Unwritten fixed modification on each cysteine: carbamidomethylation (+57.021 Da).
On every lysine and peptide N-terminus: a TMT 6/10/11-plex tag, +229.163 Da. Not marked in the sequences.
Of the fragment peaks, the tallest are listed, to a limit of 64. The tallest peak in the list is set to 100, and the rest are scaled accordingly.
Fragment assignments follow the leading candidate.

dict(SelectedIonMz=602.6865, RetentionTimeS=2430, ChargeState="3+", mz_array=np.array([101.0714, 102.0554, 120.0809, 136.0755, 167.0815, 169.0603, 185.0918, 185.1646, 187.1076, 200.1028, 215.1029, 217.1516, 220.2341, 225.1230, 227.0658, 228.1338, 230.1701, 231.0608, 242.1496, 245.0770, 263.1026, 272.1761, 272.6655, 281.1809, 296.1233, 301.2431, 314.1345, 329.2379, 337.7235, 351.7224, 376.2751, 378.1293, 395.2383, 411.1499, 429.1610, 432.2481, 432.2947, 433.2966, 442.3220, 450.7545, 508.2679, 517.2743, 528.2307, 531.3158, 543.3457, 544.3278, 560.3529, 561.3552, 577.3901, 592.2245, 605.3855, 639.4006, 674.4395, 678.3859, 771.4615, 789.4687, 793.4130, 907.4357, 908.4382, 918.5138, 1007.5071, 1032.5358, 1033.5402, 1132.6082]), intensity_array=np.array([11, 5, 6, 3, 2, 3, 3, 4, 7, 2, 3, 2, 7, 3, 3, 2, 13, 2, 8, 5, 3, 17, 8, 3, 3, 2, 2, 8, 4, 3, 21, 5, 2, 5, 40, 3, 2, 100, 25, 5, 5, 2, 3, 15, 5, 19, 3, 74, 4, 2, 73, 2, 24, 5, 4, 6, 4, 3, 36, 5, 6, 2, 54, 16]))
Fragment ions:
101.0714  immonium Q
102.0554  immonium E
136.0755  immonium Y
167.0815  PS-H2O internal
185.0918  PS internal
187.1076  DV-CO internal
215.1029  DV internal
217.1516  y2++
227.0658  ED-H2O internal
230.1701  tag ion
242.1496  IQ internal
245.0770  ED internal
272.6655  y3-NH3++
281.1809  y3++
296.1233  PSE-H2O internal
301.2431  a1
314.1345  PSE internal
329.2379  b1
337.7235  y4++
376.2751  y1
429.1610  PSED internal
433.2966  y2
442.3220  b2
528.2307  PSEDV internal
543.3457  y3-H2O
544.3278  y3-NH3
561.3552  y3
577.3901  a3
605.3855  b3
674.4395  y4
771.4615  b5-H2O
789.4687  b5
918.5138  b6
1033.5402  b7
1132.6082  b8
Candidate: VLYPSEDVIQGK (confident, 99%)
Chemical formula: C77[13C]8H138N16[15N]2O24; Theoretical neutral mass: 1805.0340 Da; Intensity explained: 78%; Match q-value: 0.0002; Measured neutral mass: 1805.038 Da; Order taken from the database: P4-S5

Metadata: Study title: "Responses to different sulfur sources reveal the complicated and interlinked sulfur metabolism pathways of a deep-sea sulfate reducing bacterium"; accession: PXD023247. organism=Oceanidesulfovibrio marinus. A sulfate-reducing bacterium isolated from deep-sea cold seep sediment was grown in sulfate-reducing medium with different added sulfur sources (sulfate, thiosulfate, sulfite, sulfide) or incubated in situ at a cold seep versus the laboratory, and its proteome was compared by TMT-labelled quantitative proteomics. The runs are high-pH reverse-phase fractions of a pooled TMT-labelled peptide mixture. Sample details: run type: fraction series; strain: CS1; material: cells. Enzymatic digestion was performed using trypsin. Spectra were recorded on Q Exactive Plus using HCD fragmentation.